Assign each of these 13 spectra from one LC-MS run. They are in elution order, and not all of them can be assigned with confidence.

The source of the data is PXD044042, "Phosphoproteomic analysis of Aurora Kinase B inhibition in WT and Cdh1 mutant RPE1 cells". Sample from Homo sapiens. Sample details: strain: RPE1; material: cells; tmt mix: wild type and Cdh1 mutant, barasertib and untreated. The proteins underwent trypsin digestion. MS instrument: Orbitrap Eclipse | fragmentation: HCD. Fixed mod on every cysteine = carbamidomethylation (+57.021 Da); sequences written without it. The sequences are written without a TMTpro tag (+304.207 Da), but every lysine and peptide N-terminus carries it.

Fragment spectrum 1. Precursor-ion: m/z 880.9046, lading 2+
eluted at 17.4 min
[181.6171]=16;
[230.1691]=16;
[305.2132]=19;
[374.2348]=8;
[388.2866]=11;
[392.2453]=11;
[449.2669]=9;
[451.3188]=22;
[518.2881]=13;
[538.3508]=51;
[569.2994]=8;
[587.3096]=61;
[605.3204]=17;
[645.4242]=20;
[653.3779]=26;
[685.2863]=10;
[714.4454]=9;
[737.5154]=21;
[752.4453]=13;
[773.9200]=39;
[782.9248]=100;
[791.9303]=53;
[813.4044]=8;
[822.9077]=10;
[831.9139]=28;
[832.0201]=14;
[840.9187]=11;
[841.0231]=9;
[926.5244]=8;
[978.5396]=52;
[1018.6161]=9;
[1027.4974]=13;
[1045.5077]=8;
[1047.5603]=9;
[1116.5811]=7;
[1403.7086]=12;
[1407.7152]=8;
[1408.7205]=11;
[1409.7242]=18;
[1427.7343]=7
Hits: {"SGS[Phospho]S[Phospho]PEVDSK": "highly likely", "S[Phospho]GSS[Phospho]PEVDSK": "less likely"}
Positional isomers that this scan does not fully resolve.
Precursor mass error: +1.1 ppm
Assignments, assuming the first: 451.3188 = y1; 538.3508 = y2; 653.3779 = y3; 752.4453 = y4; 978.5396 = y6; 685.2863 = y9++; 392.2453 = b1; 449.2669 = b2; 1047.5603 = y7-H3PO4; 518.2881 = b3-H3PO4; 831.9139 = prec-H3PO4++; 305.2132 = whole tag

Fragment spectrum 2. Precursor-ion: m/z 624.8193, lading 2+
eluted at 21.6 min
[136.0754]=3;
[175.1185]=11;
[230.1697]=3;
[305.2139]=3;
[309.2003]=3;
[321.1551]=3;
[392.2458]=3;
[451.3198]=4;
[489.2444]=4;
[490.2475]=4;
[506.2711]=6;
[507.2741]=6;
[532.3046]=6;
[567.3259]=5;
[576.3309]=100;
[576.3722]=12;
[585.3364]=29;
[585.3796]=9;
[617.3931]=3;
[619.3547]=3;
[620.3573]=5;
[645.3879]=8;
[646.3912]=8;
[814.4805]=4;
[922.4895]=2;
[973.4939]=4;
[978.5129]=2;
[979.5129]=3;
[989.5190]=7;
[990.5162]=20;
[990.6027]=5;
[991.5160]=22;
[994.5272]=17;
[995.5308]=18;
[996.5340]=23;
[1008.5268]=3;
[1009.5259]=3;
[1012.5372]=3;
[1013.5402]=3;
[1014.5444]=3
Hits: {"SAS[Phospho]LPAYR": "highly likely"}
Precursor mass error: +0.4 ppm
Assignments: 175.1185 = y1; 506.2711 = y4; 619.3547 = y5; 392.2458 = b1; 321.1551 = y2-NH3; 489.2444 = y4-NH3; 532.3046 = b3-H3PO4; 645.3879 = b4-H3PO4; 136.0754 = Imm-Y; 305.2139 = whole tag

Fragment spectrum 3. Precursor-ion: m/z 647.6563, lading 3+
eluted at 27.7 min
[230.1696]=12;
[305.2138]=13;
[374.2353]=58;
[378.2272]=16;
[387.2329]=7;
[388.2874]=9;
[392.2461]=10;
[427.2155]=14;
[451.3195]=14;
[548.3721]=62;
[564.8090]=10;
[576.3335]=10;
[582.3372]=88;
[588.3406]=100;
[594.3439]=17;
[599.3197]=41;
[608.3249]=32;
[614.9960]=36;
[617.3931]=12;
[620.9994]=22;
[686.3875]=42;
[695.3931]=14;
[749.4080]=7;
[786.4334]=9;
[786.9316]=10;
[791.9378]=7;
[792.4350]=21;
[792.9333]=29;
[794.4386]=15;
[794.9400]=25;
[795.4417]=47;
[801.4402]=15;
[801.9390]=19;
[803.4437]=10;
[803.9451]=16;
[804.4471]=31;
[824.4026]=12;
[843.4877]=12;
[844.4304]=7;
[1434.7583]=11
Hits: {"S[Phospho]PQRFPES[Phospho]PK": "almost certain"}
Precursor mass error: +0.8 ppm
Assignments: 451.3195 = y1; 548.3721 = y2; 844.4304 = y4; 427.2155 = b4++; 617.3931 = y3-H3PO4; 843.4877 = y5-H3PO4; 686.3875 = y9-H3PO4++; 378.2272 = b4-H3PO4++; 564.8090 = b7-H3PO4++; 614.9960 = prec-H3PO4+++; 305.2138 = whole tag

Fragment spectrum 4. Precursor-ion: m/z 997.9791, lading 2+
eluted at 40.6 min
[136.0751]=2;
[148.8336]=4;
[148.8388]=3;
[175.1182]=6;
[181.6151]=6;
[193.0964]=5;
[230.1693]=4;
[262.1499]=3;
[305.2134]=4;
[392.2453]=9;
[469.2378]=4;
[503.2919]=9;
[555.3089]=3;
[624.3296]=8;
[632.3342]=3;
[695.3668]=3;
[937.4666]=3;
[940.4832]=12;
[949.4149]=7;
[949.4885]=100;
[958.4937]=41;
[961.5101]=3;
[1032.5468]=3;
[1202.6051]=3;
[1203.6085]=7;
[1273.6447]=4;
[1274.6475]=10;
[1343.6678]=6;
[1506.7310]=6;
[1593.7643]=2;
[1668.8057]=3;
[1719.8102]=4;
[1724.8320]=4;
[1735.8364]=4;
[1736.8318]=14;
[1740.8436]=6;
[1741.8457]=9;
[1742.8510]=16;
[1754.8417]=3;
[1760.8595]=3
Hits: {"SYS[Phospho]AGNASQLEQLSR": "almost certain"}
Precursor mass error: +0.3 ppm
Assignments: 175.1182 = y1; 262.1499 = y2; 503.2919 = y4; 632.3342 = y5; 1202.6051 = y11; 1273.6447 = y12; 392.2453 = b1; 555.3089 = b2; 624.3296 = b3-H3PO4; 695.3668 = b4-H3PO4; 937.4666 = b7-H3PO4; 136.0751 = Imm-Y; 305.2134 = whole tag

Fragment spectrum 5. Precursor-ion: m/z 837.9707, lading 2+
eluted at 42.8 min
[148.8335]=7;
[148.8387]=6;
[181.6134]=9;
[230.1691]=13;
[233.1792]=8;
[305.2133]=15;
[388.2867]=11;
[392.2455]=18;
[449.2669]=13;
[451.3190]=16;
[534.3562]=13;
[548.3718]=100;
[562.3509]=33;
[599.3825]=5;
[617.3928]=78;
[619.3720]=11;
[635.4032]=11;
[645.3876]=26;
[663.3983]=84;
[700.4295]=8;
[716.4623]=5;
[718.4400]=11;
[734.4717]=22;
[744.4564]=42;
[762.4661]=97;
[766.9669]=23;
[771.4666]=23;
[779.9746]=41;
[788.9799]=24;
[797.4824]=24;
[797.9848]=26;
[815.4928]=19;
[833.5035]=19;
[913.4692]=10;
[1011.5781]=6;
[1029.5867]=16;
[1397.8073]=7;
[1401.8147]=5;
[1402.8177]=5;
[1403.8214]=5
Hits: {"SGLTVPTS[Phospho]PK": "about even", "SGLTVPT[Phospho]SPK": "about even"}
Positional isomers that this scan does not fully resolve.
Assignments, assuming the first: 451.3190 = y1; 548.3718 = y2; 913.4692 = y5; 392.2455 = b1; 449.2669 = b2; 562.3509 = b3; 663.3983 = b4; 762.4661 = b5; 617.3928 = y3-H3PO4; 718.4400 = y4-H3PO4; 815.4928 = y5-H3PO4; 645.3876 = b4-H2O; 744.4564 = b5-H2O; 1029.5867 = b8-H3PO4; 534.3562 = a3; 635.4032 = a4; 734.4717 = a5; 788.9799 = prec-H3PO4++; 305.2133 = whole tag

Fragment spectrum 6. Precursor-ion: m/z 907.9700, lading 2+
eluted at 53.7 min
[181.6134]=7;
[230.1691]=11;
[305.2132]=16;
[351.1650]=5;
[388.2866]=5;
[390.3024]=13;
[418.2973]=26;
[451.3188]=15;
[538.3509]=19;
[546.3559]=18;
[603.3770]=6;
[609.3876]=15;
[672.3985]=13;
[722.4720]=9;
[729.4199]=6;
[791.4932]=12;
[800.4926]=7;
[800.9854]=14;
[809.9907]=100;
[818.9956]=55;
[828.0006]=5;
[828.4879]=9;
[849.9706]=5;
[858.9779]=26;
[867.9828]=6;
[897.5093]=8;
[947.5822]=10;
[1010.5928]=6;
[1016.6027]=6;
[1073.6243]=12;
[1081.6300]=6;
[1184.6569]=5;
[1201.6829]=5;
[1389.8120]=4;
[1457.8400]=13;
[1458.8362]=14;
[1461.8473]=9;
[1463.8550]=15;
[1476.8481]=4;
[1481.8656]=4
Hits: {"LQGS[Phospho]GVS[Phospho]LASK": "almost certain"}
Precursor mass error: +0.9 ppm
Assignments: 451.3188 = y1; 538.3509 = y2; 609.3876 = y3; 722.4720 = y4; 418.2973 = b1; 546.3559 = b2; 603.3770 = b3; 791.4932 = y5-H3PO4; 947.5822 = y7-H3PO4; 672.3985 = b4-H3PO4; 729.4199 = b5-H3PO4; 828.4879 = b6-H3PO4; 390.3024 = a1; 858.9779 = prec-H3PO4++; 305.2132 = whole tag

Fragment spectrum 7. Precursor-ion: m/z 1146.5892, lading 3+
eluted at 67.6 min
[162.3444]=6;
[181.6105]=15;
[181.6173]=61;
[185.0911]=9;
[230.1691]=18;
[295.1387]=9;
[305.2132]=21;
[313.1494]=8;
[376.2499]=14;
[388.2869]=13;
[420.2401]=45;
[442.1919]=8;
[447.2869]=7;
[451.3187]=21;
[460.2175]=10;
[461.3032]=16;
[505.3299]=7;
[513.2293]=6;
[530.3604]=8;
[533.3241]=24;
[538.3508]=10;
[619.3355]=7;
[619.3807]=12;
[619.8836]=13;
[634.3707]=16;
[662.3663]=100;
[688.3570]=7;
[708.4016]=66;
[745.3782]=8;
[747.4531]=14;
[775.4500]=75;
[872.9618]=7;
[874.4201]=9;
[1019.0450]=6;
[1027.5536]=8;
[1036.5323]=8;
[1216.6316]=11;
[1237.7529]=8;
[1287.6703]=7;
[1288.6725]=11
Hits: {"DLELPSQEAPSFQGTES[Phospho]PKPCK": "more likely than not", "DLELPSQEAPS[Phospho]FQGTESPKPCK": "less likely", "DLELPSQEAPSFQGT[Phospho]ESPKPCK": "less likely"}
Positional isomers that this scan does not fully resolve.
Assignments, assuming the first: 451.3187 = y1; 708.4016 = y3; 1237.7529 = y5; 619.3807 = y5++; 420.2401 = b1; 533.3241 = b2; 662.3663 = b3; 775.4500 = b4; 1216.6316 = b8; 1287.6703 = b9; 505.3299 = a2; 634.3707 = a3; 747.4531 = a4; 185.0911 = internal-PS; 295.1387 = internal-PSQ-H2O; 313.1494 = internal-PSQ; 442.1919 = internal-PSQE; 460.2175 = internal-PSFQ; 513.2293 = internal-PSQEA; 530.3604 = internal-PK; 305.2132 = whole tag; 619.8836 = y5++ isotope; 1288.6725 = b9 isotope

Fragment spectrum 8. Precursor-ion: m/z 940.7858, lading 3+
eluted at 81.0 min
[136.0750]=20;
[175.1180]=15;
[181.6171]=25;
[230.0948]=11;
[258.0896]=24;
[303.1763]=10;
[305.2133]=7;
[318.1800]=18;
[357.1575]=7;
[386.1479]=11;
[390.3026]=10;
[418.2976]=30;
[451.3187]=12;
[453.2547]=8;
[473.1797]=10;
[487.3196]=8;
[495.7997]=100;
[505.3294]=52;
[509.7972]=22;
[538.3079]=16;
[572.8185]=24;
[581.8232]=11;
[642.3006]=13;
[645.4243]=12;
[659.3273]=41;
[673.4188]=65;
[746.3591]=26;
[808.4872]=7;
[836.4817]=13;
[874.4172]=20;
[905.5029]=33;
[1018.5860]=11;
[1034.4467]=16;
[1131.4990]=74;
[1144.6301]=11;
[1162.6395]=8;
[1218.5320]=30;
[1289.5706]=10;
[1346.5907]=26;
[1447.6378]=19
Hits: {"LSPAYS[Phospho]LGSLTGASPCQSPCVQR": "almost certain"}
Precursor mass error: +1.7 ppm
Assignments: 175.1180 = y1; 303.1763 = y2; 659.3273 = y5; 746.3591 = y6; 874.4172 = y7; 1034.4467 = y8; 1131.4990 = y9; 1218.5320 = y10; 1289.5706 = y11; 1346.5907 = y12; 1447.6378 = y13; 418.2976 = b1; 505.3294 = b2; 673.4188 = b4; 836.4817 = b5; 642.3006 = y5-NH3; 487.3196 = b2-H2O; 905.5029 = b6-H3PO4; 1018.5860 = b7-H3PO4; 1162.6395 = b9-H3PO4; 390.3026 = a1; 645.4243 = a4; 808.4872 = a5; 230.0948 = internal-PC-CO; 258.0896 = internal-PC; 357.1575 = internal-PCV; 386.1479 = internal-PCQ; 473.1797 = internal-SPCQ; 136.0750 = Imm-Y; 305.2133 = whole tag

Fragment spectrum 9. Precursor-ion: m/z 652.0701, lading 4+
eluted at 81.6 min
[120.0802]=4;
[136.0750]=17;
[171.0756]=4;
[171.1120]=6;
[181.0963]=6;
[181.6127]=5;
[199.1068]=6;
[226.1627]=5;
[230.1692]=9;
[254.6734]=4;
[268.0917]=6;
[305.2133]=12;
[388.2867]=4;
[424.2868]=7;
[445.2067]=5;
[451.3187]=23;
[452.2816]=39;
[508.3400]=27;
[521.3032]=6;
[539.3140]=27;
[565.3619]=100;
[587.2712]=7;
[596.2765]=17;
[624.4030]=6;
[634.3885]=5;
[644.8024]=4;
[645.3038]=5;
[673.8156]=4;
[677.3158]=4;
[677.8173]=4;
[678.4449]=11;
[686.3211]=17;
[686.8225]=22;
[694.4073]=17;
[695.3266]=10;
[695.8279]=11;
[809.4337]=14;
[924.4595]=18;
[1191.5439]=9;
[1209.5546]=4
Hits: {"FLEDDTS[Phospho]DPTYTSALGGK": "about even", "FLEDDT[Phospho]SDPTYTSALGGK": "less likely", "FLEDDTSDPTYTS[Phospho]ALGGK": "less likely", "FLEDDTSDPT[Phospho]YTSALGGK": "less likely"}
Positional isomers that this scan does not fully resolve.
Assignments, assuming the first: 451.3187 = y1; 226.1627 = y1++; 508.3400 = y2; 254.6734 = y2++; 678.4449 = y4; 452.2816 = b1; 565.3619 = b2; 694.4073 = b3; 809.4337 = b4; 924.4595 = b5; 1209.5546 = b8-H3PO4; 424.2868 = a1; 171.1120 = internal-LG; 181.0963 = internal-PT-H2O; 199.1068 = internal-PT; 120.0802 = Imm-F; 136.0750 = Imm-Y; 305.2133 = whole tag

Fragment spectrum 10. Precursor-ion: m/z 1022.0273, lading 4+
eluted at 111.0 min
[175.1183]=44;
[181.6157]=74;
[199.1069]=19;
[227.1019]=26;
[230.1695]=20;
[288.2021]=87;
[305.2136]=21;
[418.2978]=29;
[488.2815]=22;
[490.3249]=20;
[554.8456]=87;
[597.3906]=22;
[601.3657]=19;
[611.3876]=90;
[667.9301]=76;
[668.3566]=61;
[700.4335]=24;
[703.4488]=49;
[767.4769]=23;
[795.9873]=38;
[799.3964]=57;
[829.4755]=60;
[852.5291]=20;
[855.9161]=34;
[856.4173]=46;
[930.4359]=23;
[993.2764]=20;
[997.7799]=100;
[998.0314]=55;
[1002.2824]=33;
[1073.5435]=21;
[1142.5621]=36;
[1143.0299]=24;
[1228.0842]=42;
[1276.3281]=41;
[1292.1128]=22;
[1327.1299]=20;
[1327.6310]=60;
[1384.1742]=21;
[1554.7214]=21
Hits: {"IKEELIAQGLLESEDRPAEDS[Phospho]EDEVLAELR": "almost certain"}
Precursor mass error: +1.2 ppm
Assignments: 175.1183 = y1; 288.2021 = y2; 488.2815 = y4; 601.3657 = y5; 700.4335 = y6; 829.4755 = y7; 1073.5435 = y9; 418.2978 = b1; 490.3249 = b3++; 554.8456 = b4++; 611.3876 = b5++; 667.9301 = b6++; 703.4488 = b7++; 767.4769 = b8++; 795.9873 = b9++; 852.5291 = b10++; 1142.5621 = y10-H3PO4; 1554.7214 = y14-H3PO4; 855.9161 = y15-H3PO4++; 1327.1299 = y24-H3PO4++; 305.2136 = whole tag; 856.4173 = y15-H3PO4++ isotope; 1327.6310 = y24-H3PO4++ isotope

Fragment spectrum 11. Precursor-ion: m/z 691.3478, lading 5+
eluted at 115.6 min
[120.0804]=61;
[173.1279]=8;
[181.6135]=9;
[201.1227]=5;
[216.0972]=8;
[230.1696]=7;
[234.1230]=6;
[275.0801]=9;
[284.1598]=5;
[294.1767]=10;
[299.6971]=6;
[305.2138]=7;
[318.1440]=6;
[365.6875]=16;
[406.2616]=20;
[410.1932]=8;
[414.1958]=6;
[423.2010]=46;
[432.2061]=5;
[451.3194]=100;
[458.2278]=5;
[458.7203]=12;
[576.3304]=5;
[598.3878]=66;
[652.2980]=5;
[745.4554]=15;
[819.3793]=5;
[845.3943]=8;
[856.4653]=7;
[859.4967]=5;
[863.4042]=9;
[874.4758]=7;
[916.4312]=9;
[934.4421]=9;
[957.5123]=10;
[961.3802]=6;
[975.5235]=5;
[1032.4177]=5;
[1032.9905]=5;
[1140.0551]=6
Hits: {"TTS[Phospho]GDDACNLTSFRPATLTVTNFFK": "about even", "TT[Phospho]SGDDACNLTSFRPATLTVTNFFK": "less likely"}
Positional isomers that this scan does not fully resolve.
Assignments, assuming the first: 451.3194 = y1; 598.3878 = y2; 299.6971 = y2++; 745.4554 = y3; 859.4967 = y4; 406.2616 = b1; 961.3802 = b6; 1032.4177 = b7; 576.3304 = b3-H3PO4; 863.4042 = b6-H3PO4; 934.4421 = b7-H3PO4; 173.1279 = internal-TV-CO; 201.1227 = internal-TV; 216.0972 = internal-TN; 275.0801 = internal-CN; 120.0804 = Imm-F; 305.2138 = whole tag

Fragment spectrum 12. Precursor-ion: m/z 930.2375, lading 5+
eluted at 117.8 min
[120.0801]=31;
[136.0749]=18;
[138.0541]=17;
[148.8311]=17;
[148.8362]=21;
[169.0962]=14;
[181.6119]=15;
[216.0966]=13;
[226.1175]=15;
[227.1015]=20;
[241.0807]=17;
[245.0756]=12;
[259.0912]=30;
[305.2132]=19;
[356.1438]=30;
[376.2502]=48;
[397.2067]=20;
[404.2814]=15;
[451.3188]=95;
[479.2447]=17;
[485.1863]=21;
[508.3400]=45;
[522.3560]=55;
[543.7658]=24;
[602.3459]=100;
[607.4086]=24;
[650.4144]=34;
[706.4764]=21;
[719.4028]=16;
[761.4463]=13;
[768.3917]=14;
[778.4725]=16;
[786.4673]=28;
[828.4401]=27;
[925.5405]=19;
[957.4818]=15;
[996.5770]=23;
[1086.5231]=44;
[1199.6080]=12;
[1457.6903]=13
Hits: {"APEPEEEIEEVEESEDEGEDPALDSLS[Phospho]QAIAFQQAK": "less likely", "APEPEEEIEEVEESEDEGEDPALDS[Phospho]LSQAIAFQQAK": "less likely", "APEPEEEIEEVEES[Phospho]EDEGEDPALDSLSQAIAFQQAK": "less likely"}
Positional isomers that this scan does not fully resolve.
Assignments, assuming the first: 451.3188 = y1; 522.3560 = y2; 650.4144 = y3; 778.4725 = y4; 925.5405 = y5; 996.5770 = y6; 376.2502 = b1; 602.3459 = b3; 828.4401 = b5; 957.4818 = b6; 1086.5231 = b7; 1199.6080 = b8; 1457.6903 = b10; 761.4463 = y4-NH3; 169.0962 = internal-PA; 227.1015 = internal-PE; 241.0807 = internal-EE-H2O; 245.0756 = internal-ED; 259.0912 = internal-EE; 356.1438 = internal-EPE; 397.2067 = internal-DPAL; 485.1863 = internal-EPEE; 120.0801 = Imm-F; 305.2132 = whole tag

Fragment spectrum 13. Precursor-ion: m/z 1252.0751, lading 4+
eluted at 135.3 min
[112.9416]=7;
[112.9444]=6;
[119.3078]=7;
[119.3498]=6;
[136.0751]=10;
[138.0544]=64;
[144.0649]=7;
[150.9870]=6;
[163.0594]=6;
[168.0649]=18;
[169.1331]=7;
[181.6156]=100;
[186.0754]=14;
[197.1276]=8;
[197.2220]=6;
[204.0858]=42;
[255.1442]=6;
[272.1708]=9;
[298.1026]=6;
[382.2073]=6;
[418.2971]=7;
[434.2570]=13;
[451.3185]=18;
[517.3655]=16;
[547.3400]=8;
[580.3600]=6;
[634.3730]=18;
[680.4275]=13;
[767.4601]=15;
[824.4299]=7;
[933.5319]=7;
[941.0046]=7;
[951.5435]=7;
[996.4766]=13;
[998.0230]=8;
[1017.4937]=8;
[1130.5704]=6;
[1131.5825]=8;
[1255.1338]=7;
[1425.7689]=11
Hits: {"ELSPPLEQLIDHMANTVEADGSNDEGY[Phospho]EAAEEGLGDEDEK": "less likely", "ELSPPLEQLIDHMANTVEADGS[Phospho]NDEGYEAAEEGLGDEDEK": "less likely", "ELSPPLEQLIDHMANT[Phospho]VEADGSNDEGYEAAEEGLGDEDEK": "less likely"}
Positional isomers that this scan does not fully resolve.
Assignments, assuming the first: 451.3185 = y1; 580.3600 = y2; 824.4299 = y4; 996.4766 = y6; 434.2570 = b1; 547.3400 = b2; 634.3730 = b3; 136.0751 = Imm-Y